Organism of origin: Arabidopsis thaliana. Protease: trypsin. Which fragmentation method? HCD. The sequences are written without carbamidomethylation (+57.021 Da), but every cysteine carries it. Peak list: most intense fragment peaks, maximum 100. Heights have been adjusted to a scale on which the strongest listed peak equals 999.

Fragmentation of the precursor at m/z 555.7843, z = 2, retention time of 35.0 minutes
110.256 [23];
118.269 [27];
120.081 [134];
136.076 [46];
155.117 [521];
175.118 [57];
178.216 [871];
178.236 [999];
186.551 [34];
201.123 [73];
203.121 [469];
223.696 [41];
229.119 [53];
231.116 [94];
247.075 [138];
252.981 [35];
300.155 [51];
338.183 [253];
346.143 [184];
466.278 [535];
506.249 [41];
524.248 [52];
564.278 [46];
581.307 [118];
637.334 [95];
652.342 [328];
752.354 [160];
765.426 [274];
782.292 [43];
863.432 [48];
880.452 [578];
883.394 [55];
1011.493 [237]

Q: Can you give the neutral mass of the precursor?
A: Result 1109.554 Da; calc: (m/z − 1.00728) × 2.

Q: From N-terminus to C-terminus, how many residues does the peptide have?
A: Residue count: 9.

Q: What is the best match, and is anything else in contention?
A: VMDLADYRK
Confidence in the match: 0.99
Close rivals: none

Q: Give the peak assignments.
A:
- Imm-Y, 136.08
- internal DL-CO, 201.12
- a2+, 203.12
- internal DL, 229.12
- b2+, 231.12
- internal MD, 247.08
- internal DLA, 300.16
- b3+, 346.14
- y3+, 466.28
- y8++, 506.25
- y4-NH3+, 564.28
- y4+, 581.31
- y5+, 652.34
- y6+, 765.43
- y7-NH3+, 863.43
- y7+, 880.45
- y8+, 1011.49

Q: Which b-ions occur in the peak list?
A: b2 and b3.

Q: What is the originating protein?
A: Nucleolar protein 56 (AT9943_LOCUS4049, A0A7G2E185), residues 1362 to 1370 (shared; other genes: 4).